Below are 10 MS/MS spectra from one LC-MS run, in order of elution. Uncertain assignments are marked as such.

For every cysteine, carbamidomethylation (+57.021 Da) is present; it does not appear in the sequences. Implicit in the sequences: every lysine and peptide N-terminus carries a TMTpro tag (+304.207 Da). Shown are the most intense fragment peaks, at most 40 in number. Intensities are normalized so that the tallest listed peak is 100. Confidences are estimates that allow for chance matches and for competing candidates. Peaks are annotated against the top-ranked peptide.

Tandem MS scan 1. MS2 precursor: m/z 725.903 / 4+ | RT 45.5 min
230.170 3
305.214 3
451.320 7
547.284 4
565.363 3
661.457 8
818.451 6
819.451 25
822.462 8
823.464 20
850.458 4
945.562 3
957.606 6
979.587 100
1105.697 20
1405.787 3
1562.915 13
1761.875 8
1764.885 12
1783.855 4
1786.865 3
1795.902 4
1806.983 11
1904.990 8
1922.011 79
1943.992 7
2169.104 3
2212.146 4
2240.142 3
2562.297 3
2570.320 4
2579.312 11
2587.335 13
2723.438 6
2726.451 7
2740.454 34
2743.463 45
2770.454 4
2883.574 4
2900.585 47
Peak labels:
y1 +K 451.320
y3 +PL 661.457
y7 957.606
y14 1795.902
b4 1105.697
b8 1562.915
b10 +ED 1806.983
b11 +D(+21.98) 1943.992
b14 +PGA 2169.104
b15 +A 2240.142
a15 2212.146
p 2900.585
tag ion 305.214
Suggested sequence: RKPDQTLDEDDPGAAPLK with a sodium ion in place of a proton (+21.982 Da) (unlocalised), possible, 40%; other, possible, 60%

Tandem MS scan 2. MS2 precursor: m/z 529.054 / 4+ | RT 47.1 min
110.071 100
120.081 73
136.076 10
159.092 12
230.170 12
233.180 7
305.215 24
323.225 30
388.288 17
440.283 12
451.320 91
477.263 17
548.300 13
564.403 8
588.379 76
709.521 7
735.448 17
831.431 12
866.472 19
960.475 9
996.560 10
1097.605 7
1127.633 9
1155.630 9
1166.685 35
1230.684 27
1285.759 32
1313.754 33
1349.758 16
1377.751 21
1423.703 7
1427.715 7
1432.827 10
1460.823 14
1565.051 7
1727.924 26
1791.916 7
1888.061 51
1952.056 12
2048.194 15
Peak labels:
y1 +K 451.320
y2 +H 588.379
y3 +F 735.448
y6 +GGF 996.560
y7 +T 1097.605
b6 1230.684
b7 +F 1377.751
b6-CH4SO 1166.685
b7-CH4SO 1313.754
b8-CH4SO 1460.823
a1 709.521
a7 1349.758
H immonium 110.071
F immonium 120.081
tag ion 305.215
Suggested sequence: KM(+15.99)MTGGFFHK picked at isotope +1, possible, 50%; KMM(+15.99)TGGFFHK picked at isotope +1, possible, 50%
Localization is not certain.

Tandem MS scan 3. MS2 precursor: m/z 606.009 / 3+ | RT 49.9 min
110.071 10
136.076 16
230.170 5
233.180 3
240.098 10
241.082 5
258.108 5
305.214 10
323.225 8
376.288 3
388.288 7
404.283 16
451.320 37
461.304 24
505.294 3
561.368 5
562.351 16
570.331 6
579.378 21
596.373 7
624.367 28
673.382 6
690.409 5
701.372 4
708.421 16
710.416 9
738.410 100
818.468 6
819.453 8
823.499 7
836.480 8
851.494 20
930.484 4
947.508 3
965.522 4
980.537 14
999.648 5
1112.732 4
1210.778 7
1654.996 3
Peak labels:
y1 +K 451.320
y2 +Q 579.378
y3 +E 708.421
y4 +Q 836.480
y5 +E 965.522
b1 +V 404.283
b2 +G 461.304
b3 +Y 624.367
b4 +N 738.410
b5 +I 851.494
b6 +E 980.537
y2-H2O 561.368
y2-NH3 562.351
y3-H2O 690.409
y4-H2O 818.468
y4-NH3 819.453
y5-H2O 947.508
a1 376.288
a3 596.373
a4 710.416
a5 823.499
internal EQ-H2O 240.098
internal EQ 258.108
Y immonium 136.076
tag ion 305.214
Suggested sequence: VGYNIEQEQK, confident, 99%
Chemical formula: C68[13C]14H132N16[15N]4O25
Cleavages seen: 9 of 9
Residues the ladder does not order: none

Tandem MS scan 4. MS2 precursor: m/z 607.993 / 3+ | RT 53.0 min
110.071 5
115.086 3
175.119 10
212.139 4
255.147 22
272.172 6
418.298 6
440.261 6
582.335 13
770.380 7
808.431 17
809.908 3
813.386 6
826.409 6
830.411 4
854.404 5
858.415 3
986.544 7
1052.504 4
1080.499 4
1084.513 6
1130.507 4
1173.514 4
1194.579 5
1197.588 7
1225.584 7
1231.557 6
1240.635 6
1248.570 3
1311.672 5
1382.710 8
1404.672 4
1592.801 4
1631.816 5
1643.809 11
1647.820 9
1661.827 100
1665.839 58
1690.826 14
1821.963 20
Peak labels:
y1 +R 175.119
y2 +P 272.172
y4 +PA 440.261
y6 +AA 582.335
y8 +PE 808.431
y14 1404.672
b1 +I 418.298
b9 1240.635
b10 +A 1311.672
b11 +A 1382.710
y2-NH3 255.147
y12-NH3 1173.514
p 1821.963
Suggested sequence: ILTGSSEPEAAPAPR with a sodium ion in place of a proton (+21.982 Da) (unlocalised), probable, 90%

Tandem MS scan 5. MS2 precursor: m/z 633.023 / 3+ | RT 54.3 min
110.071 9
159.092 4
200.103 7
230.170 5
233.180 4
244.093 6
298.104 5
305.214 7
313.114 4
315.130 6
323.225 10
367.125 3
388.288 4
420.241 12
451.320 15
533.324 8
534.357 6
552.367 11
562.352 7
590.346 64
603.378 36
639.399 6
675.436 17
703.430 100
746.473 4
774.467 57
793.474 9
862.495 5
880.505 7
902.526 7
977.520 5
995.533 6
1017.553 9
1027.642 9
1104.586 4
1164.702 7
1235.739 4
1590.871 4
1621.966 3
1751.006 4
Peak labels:
y1 +K 451.320
y2 +T 552.367
y3 +S 639.399
y5 +AT(-18.01) 793.474
y6 +S 880.505
y7 +D 995.533
b1 +D 420.241
b2 +L 533.324
b3 +G 590.346
b4 +L 703.430
b5 +A 774.467
b6 +Q 902.526
b7 +D 1017.553
b8 +S 1104.586
y2-H2O 534.357
y6-H2O 862.495
y7-H2O 977.520
a3 562.352
a4 675.436
a5 746.473
internal AQ 200.103
internal QD 244.093
internal AQD 315.130
tag ion 305.214
Suggested sequence: DLGLAQDSAT(-18.01)STK, probable, 85%; other, unlikely, 15%
Chemical formula: C69[13C]14H139N17[15N]4O28
Cleavages seen: 11 of 12
Residues the ladder does not order: A9-T10

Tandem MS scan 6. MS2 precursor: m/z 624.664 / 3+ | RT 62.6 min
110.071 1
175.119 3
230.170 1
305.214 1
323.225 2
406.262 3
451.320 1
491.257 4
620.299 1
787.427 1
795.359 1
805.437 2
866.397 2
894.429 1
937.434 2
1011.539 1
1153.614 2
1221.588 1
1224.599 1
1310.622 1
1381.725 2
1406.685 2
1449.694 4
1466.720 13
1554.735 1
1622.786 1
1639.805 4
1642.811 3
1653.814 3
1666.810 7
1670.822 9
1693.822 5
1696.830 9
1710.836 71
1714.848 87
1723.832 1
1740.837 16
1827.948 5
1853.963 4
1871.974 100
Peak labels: no assignments
Suggested sequence: none found

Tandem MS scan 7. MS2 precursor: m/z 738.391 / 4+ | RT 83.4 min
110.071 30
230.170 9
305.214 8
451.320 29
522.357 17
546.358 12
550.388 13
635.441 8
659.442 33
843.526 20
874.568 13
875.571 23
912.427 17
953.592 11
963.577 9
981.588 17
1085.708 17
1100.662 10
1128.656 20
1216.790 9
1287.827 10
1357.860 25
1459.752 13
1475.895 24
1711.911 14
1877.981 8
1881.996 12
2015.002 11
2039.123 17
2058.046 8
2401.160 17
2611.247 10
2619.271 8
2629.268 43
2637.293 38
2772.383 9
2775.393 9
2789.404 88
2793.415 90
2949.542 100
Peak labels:
y1 +K 451.320
y2 +V 550.388
y9 1459.752
y11 +FK 2039.123
b5 912.427
b11 2015.002
b14 +AWE 2401.160
tag ion 305.214
Suggested sequence: EEYADFKPFEQAWEVK and a sodium ion in place of a proton (+21.982 Da), position not fixed by the fragments, possible, 40%; other, possible, 60%

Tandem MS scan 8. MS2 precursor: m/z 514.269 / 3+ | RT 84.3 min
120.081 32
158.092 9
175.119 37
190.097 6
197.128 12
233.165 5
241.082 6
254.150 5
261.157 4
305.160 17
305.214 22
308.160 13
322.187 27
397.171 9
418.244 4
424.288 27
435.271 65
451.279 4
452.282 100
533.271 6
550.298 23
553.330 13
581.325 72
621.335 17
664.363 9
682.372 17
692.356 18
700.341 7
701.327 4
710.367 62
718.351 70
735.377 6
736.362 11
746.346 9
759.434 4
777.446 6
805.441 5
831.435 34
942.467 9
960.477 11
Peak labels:
y1 +R 175.119
y2 +F 322.187
y3 +L 435.271
y4 +D 550.298
y5 +A 621.335
y6 +N(-17.03) 718.351
y7 +L 831.435
y8 +E 960.477
b1 +F 452.282
b2 +E 581.325
b3 +E 710.367
y1-NH3 158.092
y2-NH3 305.160
y3-NH3 418.244
y4-NH3 533.271
y6-H2O 700.341
y6-NH3 701.327
y8-H2O 942.467
b3-H2O 692.356
b4-H2O 805.441
a1 424.288
a2 553.330
a3 682.372
internal LF-CO 233.165
internal LF 261.157
internal LN(-17.03)AD 397.171
F immonium 120.081
tag ion 305.214
Suggested sequence: FEELN(-17.03)ADLFR, likely, 75%; other, unlikely, 25%

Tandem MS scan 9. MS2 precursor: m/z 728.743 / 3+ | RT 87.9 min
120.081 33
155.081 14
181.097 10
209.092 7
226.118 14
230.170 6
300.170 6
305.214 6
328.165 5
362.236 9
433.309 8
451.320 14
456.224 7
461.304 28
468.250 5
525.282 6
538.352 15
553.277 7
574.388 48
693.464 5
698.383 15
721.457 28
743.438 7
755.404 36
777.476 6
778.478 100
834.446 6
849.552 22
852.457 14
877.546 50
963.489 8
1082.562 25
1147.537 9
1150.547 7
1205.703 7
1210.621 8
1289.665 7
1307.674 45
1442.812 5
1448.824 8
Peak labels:
y1 +K 451.320
y2 +S 538.352
y3 +C 698.383
y4 +G 755.404
y5 +P 852.457
y6 2+ +T(-18.01) 468.250
y7 +F 1082.562
y9 +GA 1210.621
y10 +P 1307.674
b1 +G 362.236
b2 +V 461.304
b3 +L 574.388
b4 +F 721.457
b5 +G 778.478
b6 +V 877.546
y5-H2O 834.446
y10-H2O 1289.665
a2 433.309
a4 693.464
a6 849.552
internal PG 155.081
internal T(-18.01)P 181.097
internal PGA 226.118
internal FT(-18.01)P 328.165
internal PGAFT(-18.01) 456.224
internal PGAFT(-18.01)P 553.277
F immonium 120.081
tag ion 305.214
Suggested sequence: GVLFGVPGAFT(-18.01)PGCSK, probable, 90%
Chemical formula: C89[13C]14H160N20[15N]4O25S
Cleavages seen: 14 of 15
Residues the ladder does not order: G8-A9

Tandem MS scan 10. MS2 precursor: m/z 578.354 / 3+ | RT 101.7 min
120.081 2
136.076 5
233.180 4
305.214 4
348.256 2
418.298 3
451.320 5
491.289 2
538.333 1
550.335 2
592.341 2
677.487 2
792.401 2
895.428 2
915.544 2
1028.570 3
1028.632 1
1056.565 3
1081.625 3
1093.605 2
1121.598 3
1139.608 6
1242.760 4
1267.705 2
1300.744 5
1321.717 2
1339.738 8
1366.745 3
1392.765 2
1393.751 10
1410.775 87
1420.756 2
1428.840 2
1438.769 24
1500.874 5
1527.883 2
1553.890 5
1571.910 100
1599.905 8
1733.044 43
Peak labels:
y1 +K 451.320
y3 +LL 677.487
y5 +SE(+21.98) 915.544
y6 +I 1028.632
y8 +TI 1242.760
b1 +W 491.289
b2 +T 592.341
b6 1056.565
a6 1028.570
p 1733.044
tag ion 305.214
Suggested sequence: WTIISELLK, carrying a sodium ion in place of a proton (+21.982 Da) at an undetermined site, possible, 40%; other, possible, 60%

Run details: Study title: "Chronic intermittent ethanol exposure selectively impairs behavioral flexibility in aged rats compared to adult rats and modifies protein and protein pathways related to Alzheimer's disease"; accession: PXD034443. The material is from Rattus norvegicus. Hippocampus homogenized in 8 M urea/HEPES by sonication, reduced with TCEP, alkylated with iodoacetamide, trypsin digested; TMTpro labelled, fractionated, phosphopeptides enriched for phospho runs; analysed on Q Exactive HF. Experimental condition: material: hippocampus; time: aged (70 weeks old at start); tmt mix: ethanol gavage and water gavage rats; fraction: 24. Protease: trypsin. The instrument was Q Exactive HF.